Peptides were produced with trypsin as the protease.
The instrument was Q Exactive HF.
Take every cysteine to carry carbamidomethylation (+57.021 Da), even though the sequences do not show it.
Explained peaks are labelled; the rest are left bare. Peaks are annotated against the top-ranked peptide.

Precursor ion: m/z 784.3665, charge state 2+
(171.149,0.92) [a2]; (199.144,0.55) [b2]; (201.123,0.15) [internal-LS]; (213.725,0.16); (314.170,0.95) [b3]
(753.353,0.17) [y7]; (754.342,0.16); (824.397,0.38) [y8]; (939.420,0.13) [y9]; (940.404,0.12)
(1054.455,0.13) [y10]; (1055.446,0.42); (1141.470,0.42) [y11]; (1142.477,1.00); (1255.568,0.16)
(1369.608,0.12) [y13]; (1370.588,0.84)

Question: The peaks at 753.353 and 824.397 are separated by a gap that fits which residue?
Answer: Measured gap 71.044 versus residue mass 71.037: a match to alanine (A).

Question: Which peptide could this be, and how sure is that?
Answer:
#1 VVDLSDDASASGFER - very high